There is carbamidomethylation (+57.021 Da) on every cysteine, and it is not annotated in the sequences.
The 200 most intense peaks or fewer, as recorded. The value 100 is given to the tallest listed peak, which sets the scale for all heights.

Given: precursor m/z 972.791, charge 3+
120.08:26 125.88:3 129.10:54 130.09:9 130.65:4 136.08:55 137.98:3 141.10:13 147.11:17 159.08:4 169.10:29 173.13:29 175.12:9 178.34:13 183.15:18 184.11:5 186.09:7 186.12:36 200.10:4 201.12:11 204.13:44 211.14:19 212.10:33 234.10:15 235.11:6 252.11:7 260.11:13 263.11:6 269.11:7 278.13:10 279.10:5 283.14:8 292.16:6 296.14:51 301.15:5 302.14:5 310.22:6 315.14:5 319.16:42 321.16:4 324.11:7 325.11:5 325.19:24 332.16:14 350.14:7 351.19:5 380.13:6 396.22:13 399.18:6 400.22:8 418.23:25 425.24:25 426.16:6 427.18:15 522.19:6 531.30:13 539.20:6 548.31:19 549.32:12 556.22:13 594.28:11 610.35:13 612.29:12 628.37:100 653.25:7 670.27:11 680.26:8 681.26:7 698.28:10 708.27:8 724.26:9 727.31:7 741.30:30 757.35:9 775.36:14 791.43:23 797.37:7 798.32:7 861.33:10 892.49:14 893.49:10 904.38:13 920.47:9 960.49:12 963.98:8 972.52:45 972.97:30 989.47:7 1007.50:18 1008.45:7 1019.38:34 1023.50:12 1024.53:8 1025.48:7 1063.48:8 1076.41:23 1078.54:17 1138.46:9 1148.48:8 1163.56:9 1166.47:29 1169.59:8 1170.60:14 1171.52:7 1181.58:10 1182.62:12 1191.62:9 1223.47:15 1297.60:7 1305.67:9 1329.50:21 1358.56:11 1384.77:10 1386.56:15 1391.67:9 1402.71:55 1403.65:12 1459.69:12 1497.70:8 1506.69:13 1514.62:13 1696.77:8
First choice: unassigned
Neutral mass: 2915.351 Da

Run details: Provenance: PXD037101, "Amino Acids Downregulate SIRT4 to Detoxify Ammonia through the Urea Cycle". This sample is of Mus musculus origin. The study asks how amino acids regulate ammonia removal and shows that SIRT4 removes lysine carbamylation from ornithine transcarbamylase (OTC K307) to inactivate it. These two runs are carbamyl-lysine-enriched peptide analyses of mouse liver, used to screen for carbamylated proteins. Recorded for this sample: material: liver; extract: carbamyl-lysine peptide immunoenrichment. Protease used: trypsin. Which instrument and fragmentation? Orbitrap Fusion Lumos and HCD.